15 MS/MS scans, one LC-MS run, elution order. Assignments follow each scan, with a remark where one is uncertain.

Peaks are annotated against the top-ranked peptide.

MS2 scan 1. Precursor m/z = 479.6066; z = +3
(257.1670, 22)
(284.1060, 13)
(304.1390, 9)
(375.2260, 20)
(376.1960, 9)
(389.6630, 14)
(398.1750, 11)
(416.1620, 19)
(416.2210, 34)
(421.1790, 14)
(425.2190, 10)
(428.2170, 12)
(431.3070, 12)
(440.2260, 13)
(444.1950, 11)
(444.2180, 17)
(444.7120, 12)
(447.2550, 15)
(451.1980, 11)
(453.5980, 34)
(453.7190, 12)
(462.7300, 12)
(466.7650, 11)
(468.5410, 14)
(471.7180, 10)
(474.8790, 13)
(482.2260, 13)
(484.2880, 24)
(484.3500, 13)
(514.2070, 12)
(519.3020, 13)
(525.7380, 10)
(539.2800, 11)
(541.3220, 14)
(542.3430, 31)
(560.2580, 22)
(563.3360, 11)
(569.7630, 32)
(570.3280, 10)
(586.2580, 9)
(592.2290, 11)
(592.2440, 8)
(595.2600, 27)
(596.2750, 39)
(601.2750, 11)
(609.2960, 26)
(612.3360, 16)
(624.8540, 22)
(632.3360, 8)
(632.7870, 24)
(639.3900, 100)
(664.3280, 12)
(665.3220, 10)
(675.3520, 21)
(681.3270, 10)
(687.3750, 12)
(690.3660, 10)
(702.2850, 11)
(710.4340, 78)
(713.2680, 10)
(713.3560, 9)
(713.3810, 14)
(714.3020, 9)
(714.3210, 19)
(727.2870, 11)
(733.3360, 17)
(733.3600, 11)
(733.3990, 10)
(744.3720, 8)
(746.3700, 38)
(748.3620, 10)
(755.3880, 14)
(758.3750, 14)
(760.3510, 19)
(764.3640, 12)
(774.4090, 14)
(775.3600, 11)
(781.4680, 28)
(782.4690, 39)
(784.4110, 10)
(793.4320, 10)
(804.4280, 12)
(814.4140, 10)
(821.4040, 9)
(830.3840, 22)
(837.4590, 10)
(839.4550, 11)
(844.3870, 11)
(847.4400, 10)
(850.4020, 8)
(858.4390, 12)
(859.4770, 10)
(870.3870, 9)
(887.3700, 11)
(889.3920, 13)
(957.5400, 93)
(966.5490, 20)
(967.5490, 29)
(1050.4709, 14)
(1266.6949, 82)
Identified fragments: y5 542.3430; y6 639.3900; y7 710.4340; y8 781.4680; y10 966.5490; y11++ 519.3020; y14 1266.6949
Rank 1: AVGTAAGQAAPAAKPR, 0.90
Monoisotopic mass: 1435.7896 Da
Mass error: +5.8 ppm

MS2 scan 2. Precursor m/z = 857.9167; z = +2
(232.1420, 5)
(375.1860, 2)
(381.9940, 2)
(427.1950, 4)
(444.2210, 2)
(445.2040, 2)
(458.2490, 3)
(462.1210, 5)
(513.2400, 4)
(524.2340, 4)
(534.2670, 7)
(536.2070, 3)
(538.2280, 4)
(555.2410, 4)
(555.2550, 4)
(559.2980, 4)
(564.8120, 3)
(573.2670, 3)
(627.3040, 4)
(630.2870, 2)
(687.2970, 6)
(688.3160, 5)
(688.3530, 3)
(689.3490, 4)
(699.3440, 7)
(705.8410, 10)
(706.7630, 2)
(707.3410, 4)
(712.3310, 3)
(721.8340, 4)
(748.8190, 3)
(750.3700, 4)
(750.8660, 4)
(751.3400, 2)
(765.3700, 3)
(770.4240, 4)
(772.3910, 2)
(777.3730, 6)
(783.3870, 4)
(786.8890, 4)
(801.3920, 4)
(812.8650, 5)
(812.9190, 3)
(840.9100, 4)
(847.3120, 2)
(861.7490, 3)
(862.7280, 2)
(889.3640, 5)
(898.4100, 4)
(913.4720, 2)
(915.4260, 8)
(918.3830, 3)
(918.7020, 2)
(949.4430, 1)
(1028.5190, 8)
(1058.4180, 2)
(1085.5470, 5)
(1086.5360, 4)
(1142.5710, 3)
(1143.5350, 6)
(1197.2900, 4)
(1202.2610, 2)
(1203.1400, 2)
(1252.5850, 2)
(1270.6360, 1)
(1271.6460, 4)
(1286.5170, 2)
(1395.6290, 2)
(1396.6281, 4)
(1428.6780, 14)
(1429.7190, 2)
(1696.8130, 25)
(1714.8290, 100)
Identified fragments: y2 232.1420; y5 559.2980; y7 801.3920; y9 915.4260; y10 1028.5190; y11 1085.5470; y12 1142.5710; y13 1270.6360; y15 1428.6780; y16++ 750.3700; b6 445.2040; b7 573.2670; b8 630.2870; b9 687.2970; y9-NH3 898.4100; y13-NH3++ 627.3040; y15-H2O++ 705.8410; y17-NH3++ 777.3730; b6-H2O 427.1950; b7-H2O 555.2550; b16-NH3 1395.6290; parent 1714.8290; y16++ iso1 750.8660
Rank 1: SGAAGTQGGLGGNQQQAGR, 0.99
Monoisotopic mass: 1713.8143 Da
Mass error: +2.7 ppm

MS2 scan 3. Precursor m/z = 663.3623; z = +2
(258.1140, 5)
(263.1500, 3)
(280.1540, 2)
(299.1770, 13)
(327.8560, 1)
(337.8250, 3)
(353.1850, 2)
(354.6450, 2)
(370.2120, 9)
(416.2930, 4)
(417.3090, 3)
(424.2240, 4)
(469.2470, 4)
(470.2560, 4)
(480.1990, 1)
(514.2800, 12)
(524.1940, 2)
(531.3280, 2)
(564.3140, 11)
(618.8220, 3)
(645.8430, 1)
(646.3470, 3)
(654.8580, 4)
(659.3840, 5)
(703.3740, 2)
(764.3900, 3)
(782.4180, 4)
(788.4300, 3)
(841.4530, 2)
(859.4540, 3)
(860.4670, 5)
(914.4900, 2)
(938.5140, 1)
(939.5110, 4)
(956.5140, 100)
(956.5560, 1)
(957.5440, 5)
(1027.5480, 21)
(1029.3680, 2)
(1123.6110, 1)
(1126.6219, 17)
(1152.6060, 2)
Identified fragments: y3 416.2930; y4 531.3280; y5 659.3840; y6 788.4300; y7 859.4540; y8 956.5140; y9 1027.5480; y9++ 514.2800; y10 1126.6219; b3 299.1770; b4 370.2120; y7-H2O 841.4530; y8-H2O 938.5140; y8-NH3++ 470.2560; b4-NH3 353.1850; parent-NH3++ 654.8580
Rank 1: AQVAPAEQDKLR, 0.99
Monoisotopic mass: 1324.7099 Da
Mass error: +0.1 ppm

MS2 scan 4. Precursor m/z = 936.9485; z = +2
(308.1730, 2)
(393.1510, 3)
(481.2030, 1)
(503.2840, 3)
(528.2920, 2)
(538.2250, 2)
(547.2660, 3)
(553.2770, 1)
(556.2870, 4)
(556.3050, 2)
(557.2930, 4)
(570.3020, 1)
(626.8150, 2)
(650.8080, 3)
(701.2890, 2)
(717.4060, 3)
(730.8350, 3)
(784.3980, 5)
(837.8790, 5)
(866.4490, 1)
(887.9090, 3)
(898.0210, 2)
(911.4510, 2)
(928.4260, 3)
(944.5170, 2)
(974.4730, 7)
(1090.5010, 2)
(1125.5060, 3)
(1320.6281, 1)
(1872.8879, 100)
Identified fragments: y8 974.4730; y14++ 837.8790; b5 556.2870; b7 784.3980; a5 528.2920; parent-NH3++ 928.4260; parent 1872.8879
Rank 1: VVYGHLDDPENAEMKR, 0.90
Monoisotopic mass: 1871.8836 Da
Mass error: -0.6 ppm

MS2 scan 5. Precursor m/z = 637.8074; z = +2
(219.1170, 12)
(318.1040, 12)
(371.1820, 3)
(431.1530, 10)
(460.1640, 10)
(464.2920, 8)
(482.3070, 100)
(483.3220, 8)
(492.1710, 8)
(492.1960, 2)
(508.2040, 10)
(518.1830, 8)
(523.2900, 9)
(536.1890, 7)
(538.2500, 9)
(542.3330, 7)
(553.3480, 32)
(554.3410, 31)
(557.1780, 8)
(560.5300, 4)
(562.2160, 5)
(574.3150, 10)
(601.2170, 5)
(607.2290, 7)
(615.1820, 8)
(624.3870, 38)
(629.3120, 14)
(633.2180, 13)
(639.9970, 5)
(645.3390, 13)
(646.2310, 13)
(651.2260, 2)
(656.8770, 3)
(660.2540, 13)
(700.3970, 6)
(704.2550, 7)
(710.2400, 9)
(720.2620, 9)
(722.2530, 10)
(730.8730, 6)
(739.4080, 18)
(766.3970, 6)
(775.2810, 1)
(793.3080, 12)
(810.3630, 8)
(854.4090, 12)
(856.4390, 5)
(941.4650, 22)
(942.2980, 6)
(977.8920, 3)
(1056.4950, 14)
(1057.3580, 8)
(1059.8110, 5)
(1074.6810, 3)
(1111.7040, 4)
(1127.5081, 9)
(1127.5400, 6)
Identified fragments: y4 482.3070; y5 553.3480; y6 624.3870; y7 739.4080; y9 941.4650; y10 1056.4950; y11 1127.5400; b2 219.1170; b5 536.1890; b6 651.2260; b7 722.2530; b8 793.3080; b5-H2O 518.1830; b6-H2O 633.2180; b7-H2O 704.2550; b8-H2O 775.2810; a5 508.2040
Rank 1: FADSDDAAPPIR, 0.99
Monoisotopic mass: 1273.5939 Da
Mass error: +5.0 ppm

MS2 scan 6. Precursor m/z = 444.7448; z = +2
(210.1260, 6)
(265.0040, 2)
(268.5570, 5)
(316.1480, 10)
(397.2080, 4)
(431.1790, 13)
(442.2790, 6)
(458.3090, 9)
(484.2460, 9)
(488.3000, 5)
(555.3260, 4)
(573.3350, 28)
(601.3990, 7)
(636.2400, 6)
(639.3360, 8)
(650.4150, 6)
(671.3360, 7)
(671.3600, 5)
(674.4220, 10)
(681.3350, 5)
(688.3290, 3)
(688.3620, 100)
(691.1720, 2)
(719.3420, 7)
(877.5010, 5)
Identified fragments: y4 458.3090; y5 573.3350; y6 688.3620; b3 316.1480; b4 431.1790; y5-H2O 555.3260; y6-NH3 671.3360
Rank 1: SLDDVIAR, 0.90
Monoisotopic mass: 887.4712 Da
Mass error: +4.3 ppm

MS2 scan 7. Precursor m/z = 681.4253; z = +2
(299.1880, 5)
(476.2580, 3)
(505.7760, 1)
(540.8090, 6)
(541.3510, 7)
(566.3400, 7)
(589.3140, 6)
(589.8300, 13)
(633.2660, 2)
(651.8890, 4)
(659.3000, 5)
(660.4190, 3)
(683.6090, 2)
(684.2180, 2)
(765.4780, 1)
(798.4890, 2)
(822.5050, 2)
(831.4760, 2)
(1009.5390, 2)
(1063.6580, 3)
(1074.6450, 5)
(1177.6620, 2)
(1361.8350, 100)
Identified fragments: y5 541.3510; y11 1063.6580; b3 299.1880; b6 566.3400; b12 1074.6450; parent 1361.8350
Rank 1: AARPAVVVGPGVLR, 0.90
Monoisotopic mass: 1360.8303 Da
Mass error: +4.2 ppm

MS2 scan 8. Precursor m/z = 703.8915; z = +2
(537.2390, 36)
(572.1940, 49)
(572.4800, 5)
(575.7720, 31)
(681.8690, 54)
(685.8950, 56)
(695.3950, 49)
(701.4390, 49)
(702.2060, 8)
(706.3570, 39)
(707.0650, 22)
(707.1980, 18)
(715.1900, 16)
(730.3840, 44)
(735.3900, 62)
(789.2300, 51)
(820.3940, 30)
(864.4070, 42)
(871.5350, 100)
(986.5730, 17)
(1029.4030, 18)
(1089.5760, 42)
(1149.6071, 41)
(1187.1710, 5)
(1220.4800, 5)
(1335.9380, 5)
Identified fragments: y6 701.4390; y8 871.5350; y9 986.5730; y10 1149.6071; b6 706.3570; b7 820.3940
Rank 1: TRYDGINLVTVR, 0.90
Monoisotopic mass: 1405.7678 Da
Mass error: +0.5 ppm

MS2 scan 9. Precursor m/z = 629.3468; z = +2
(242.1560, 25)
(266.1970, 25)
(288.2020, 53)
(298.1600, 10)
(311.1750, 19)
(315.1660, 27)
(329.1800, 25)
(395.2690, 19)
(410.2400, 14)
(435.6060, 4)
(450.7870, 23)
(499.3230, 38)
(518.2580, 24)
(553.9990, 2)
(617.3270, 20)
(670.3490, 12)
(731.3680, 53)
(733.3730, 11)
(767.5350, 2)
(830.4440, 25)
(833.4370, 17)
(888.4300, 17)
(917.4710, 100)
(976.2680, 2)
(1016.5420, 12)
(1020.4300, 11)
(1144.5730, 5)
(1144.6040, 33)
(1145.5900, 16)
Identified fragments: y2 288.2020; y4 518.2580; y5 617.3270; y6 731.3680; y7 830.4440; y8 917.4710; y9 1016.5420; y11 1144.6040; b5-H2O 410.2400; internal GAVS 315.1660
Rank 1: LGAVSVNVDDIR, 0.99
Monoisotopic mass: 1256.6725 Da
Mass error: +5.2 ppm

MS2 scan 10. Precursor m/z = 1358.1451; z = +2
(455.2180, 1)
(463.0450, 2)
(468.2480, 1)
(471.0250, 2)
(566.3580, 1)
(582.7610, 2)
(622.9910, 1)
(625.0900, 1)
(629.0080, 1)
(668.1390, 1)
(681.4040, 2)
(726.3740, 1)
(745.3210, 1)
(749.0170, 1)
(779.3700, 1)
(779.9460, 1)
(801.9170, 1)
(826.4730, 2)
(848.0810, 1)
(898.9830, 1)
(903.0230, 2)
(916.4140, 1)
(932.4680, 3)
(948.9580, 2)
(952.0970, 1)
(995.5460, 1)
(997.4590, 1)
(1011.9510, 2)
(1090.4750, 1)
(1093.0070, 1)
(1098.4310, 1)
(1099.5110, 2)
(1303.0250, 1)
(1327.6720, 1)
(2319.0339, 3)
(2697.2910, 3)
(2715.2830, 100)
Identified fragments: y9 779.3700; y11 997.4590; b7 681.4040; parent 2715.2830
Rank 1: LLGNPVSPSGAEGGGPSGPSAM(+15.99)FGSGAGAGR, 0.60

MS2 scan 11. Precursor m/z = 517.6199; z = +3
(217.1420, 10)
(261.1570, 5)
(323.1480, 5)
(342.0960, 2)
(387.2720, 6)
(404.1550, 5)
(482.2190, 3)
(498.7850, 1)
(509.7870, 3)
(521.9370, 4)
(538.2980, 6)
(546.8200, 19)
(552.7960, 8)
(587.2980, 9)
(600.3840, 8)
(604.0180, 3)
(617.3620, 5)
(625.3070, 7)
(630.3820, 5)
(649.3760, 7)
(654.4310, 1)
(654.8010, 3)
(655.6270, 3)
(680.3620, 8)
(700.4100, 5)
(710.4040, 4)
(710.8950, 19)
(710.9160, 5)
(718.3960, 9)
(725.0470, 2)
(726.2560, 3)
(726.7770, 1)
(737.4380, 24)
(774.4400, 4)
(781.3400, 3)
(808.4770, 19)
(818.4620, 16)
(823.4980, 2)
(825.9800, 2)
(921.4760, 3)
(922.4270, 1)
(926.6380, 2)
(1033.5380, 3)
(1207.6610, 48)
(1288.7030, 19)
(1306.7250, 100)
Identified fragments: y3 387.2720; y5 600.3840; y6 737.4380; y7 808.4770; y10++ 546.8200; y11 1207.6610; y12 1306.7250; y13++ 710.4040; y9-NH3++ 509.7870; y10-NH3++ 538.2980; y12-H2O 1288.7030; b13-NH3++ 680.3620; internal AHN 323.1480
Rank 1: MLVDGNLAHNVLVR, 0.99
Monoisotopic mass: 1549.8399 Da
Mass error: -1.3 ppm

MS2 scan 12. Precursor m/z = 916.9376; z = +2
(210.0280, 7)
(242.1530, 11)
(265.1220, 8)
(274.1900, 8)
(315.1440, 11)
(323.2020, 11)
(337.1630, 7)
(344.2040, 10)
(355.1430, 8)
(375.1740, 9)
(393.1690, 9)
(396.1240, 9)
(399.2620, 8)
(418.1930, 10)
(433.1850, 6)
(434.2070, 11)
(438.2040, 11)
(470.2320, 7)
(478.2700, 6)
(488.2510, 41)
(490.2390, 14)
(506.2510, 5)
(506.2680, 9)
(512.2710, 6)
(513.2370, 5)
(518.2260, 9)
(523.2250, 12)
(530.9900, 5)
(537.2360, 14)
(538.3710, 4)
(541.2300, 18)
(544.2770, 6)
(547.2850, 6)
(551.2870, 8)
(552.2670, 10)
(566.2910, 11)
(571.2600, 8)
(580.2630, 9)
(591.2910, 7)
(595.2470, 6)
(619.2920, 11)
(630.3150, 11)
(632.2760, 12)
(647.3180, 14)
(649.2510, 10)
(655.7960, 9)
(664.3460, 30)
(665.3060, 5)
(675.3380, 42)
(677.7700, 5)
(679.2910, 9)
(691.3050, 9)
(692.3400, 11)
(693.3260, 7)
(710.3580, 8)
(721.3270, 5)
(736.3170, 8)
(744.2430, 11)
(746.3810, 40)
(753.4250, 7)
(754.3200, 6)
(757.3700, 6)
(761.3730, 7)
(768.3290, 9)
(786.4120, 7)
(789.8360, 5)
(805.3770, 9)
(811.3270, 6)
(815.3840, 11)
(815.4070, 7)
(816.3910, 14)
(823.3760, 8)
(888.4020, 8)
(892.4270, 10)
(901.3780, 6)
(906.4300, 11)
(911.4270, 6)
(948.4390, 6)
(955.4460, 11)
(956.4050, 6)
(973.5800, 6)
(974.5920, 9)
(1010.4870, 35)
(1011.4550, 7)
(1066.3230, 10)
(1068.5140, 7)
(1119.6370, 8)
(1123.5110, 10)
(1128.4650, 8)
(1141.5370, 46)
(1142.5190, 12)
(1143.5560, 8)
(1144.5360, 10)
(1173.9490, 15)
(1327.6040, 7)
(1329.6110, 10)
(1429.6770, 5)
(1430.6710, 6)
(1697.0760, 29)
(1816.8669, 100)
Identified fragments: y2 274.1900; y5 547.2850; y6 675.3380; y7 746.3810; y9 1010.4870; y10 1141.5370; y10++ 571.2600; y11 1327.6040; b3 242.1530; b5 506.2680; b6 692.3400; b7 823.3760; y8-NH3 892.4270; y10-H2O 1123.5110; y11-NH3++ 655.7960; b5-H2O 488.2510; b7-H2O 805.3770; b8-H2O 906.4300; a5 478.2700; a6 664.3460; internal YAQA 434.2070
Rank 1: LGAYTWMTYAQASDVR, 0.99
Monoisotopic mass: 1831.8563 Da
Mass error: +2.4 ppm

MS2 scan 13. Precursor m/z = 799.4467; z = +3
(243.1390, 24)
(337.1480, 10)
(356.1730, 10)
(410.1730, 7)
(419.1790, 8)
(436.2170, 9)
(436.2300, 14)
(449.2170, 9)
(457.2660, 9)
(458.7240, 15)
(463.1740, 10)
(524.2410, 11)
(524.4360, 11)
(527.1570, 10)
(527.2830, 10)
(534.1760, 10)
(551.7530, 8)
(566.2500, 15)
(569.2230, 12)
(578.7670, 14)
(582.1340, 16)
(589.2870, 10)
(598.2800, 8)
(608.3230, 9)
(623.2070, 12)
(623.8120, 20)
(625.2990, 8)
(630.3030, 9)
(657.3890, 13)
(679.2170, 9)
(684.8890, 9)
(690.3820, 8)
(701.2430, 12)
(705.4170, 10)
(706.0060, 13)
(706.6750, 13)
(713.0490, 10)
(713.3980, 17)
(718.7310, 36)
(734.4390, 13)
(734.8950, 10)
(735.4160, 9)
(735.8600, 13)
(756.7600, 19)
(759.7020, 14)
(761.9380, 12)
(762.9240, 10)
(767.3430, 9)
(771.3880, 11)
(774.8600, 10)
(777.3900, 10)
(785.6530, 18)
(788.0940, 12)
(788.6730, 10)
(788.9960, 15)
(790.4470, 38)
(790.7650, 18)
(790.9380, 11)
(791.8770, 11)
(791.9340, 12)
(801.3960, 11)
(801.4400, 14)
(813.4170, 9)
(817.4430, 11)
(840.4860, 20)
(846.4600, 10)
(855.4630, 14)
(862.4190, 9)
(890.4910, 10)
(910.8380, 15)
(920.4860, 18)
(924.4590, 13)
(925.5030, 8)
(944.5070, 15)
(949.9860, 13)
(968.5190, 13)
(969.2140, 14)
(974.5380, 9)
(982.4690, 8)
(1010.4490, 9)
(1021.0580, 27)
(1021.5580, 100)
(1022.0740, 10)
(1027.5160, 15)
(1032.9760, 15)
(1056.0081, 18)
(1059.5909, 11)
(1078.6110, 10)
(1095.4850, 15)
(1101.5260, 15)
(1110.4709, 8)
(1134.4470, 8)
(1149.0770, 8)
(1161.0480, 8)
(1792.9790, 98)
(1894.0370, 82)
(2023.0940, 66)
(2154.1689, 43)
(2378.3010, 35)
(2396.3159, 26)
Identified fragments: y14++ 761.9380; y15++ 790.4470; y17 1792.9790; y18 1894.0370; y19++ 1021.0580; y20 2154.1689; y20+++ 718.7310; b7 817.4430; y19-H2O 2023.0940; parent 2396.3159
Rank 1: EIIFTNVGNPHALGAKPLTFTR, 0.85
Monoisotopic mass: 2395.3012 Da
Mass error: +7.1 ppm

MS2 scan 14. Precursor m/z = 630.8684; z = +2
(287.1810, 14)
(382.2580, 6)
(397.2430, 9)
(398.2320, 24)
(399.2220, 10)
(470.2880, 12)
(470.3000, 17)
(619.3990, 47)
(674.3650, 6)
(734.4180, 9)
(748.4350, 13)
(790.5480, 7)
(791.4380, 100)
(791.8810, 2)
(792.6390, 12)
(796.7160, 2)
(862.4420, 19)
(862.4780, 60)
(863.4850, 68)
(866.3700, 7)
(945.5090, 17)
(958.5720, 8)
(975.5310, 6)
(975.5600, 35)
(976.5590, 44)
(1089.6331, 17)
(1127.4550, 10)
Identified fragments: y5 619.3990; y6 734.4180; y7 791.4380; y8 862.4780; y9 975.5600; b5 470.3000
Rank 1: TAILAGDFLLAR, 0.90
Monoisotopic mass: 1259.7238 Da
Mass error: -1.2 ppm

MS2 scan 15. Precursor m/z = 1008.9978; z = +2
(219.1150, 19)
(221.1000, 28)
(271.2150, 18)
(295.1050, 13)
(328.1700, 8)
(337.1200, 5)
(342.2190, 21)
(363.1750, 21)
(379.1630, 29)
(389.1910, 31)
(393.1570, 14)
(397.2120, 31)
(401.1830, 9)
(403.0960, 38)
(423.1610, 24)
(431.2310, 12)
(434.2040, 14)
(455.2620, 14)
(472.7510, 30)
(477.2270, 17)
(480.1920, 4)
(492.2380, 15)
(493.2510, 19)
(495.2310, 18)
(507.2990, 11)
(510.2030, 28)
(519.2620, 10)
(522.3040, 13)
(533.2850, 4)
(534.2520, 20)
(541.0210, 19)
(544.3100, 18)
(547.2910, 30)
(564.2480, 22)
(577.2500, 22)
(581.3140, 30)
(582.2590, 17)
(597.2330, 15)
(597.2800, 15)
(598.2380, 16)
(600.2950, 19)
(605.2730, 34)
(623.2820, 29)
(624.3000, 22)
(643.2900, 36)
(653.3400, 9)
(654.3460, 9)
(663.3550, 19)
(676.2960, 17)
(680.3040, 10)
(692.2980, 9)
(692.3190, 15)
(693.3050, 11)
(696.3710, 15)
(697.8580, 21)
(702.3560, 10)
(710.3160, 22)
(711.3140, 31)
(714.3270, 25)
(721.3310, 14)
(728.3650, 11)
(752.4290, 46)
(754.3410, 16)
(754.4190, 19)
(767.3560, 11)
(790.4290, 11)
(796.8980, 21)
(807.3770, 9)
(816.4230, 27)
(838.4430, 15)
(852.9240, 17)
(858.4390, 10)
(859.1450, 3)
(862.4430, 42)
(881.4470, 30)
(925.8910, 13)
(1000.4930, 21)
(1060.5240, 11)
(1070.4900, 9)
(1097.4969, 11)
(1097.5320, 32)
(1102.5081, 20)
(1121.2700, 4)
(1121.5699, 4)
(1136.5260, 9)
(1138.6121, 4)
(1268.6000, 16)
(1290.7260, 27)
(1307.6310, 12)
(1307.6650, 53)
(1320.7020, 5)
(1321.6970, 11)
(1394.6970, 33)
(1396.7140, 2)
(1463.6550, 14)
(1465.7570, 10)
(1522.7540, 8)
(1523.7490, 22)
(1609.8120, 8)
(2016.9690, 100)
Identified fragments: y4 522.3040; y5 653.3400; y7 881.4470; y9 1097.5320; y11 1307.6650; y11++ 654.3460; y12 1394.6970; y12++ 697.8580; y13 1465.7570; y14 1522.7540; y15 1609.8120; b4 495.2310; b6 623.2820; b7 710.3160; b8 807.3770; b11 1136.5260; y15-NH3++ 796.8980; y16-H2O++ 852.9240; b6-H2O 605.2730; b7-H2O 692.2980; parent-NH3++ 1000.4930; parent 2016.9690
Rank 1: YMISGASPISEEVMSFLR, 0.99
Monoisotopic mass: 2015.9696 Da
Mass error: +5.7 ppm

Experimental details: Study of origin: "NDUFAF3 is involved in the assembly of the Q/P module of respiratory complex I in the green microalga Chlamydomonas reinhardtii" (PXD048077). Species of origin: Chlamydomonas reinhardtii. The study asks how mitochondrial complex I, including the ferredoxin bridge and carbonic anhydrase domain, is assembled in Chlamydomonas reinhardtii, focusing on the assembly factor NDUFAF3. Mitochondria from a strain with C-terminally 3xFLAG-tagged NDUFAF3 were used for anti-FLAG immunoprecipitations, compared with wild-type mitochondria. Protein G immunoprecipitations with or without TYKY antibodies were also run, and interacting proteins were identified by mass spectrometry. Sample details: material: purified mitochondria; extract: immunoprecipitation eluate. The digest was prepared with trypsin. The instrument was Q Exactive.